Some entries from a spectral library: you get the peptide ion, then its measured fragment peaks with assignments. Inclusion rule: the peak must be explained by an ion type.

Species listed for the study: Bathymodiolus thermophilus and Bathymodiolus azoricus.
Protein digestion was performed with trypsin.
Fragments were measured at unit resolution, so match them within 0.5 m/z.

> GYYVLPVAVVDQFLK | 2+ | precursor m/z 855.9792
384.09	29 b3
455.18	22 a4
483.09	133 b4
535.21	28 y4
568.27	121 a5
596.25	356 b5
650.36	63 y5
745.91	33 y13^2
749.46	69 y6
792.58	29 b7
848.62	36 y7
962.42	67 b9
1061.46	62 b10
1115.55	1000 y10
1176.44	25 b11
1228.57	165 y11
1304.52	31 b12
1327.74	46 y12
Estimated confidence: 99%

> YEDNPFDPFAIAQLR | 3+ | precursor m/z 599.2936
288.27	113 y2
300.86	117 y5^2
336.33	88 y6^2
416.35	442 y3
441.37	99 b7^2
458.47	718 y8^2
487.42	1000 y4
488.48	67 y4+i
489.94	74 b8^2
516.00	230 y9^2
522.28	150 b4
563.36	156 b9^2
582.49	67 y5-H2O
583.48	85 y5-NH3
637.94	148 y11^2
655.23	549 b11^2
671.45	271 y6
690.90	523 b12^2
811.49	189 b14^2
881.30	493 b7
882.30	101 b7+i
915.62	107 y8
1125.47	182 b9
1196.41	385 b10
1197.48	151 b10+i
Estimated confidence: 99%

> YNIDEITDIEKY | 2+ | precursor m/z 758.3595
278.14	295 b2
310.22	193 y2
552.32	199 y4
610.87	195 y10-H2O^2
619.62	1000 y10^2
667.41	304 y5
730.21	223 b6-H2O
731.24	335 b6-NH3
881.60	191 y7
964.37	209 b8
1010.29	243 y8
1077.43	486 b9
1125.45	603 y9
1188.40	205 b10-H2O
1206.36	712 b10
1238.52	634 y10
Estimated confidence: 90%

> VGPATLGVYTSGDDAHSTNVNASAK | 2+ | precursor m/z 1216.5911
490.45	212 y5
521.30	145 b6-H2O
677.36	186 b8-H2O
695.51	162 b8
804.42	219 y8
840.49	209 b9-H2O
891.52	620 y9
941.41	178 b10-H2O
1004.18	309 y20^2
1028.52	422 y10 or b11-H2O
1054.84	310 y21^2
1099.47	872 y11
1100.57	209 y11+i
1138.81	803 y23^2
1143.80	138 b24^2
1167.35	136 y24^2
1197.59	136 y12-NH3
1333.44	329 b14
1334.59	156 b14+i
1386.64	573 y14
1473.57	476 y15
1474.66	222 y15+i
1541.58	550 b16
1542.66	278 b16+i
1574.66	663 y16
1575.65	322 y16+i
1628.63	205 b17
1720.54	166 y17-NH3
1737.69	1000 y17
1738.77	634 y17+i
1893.78	671 y19
1894.88	291 y19+i
1942.80	330 b20
Estimated confidence: 99%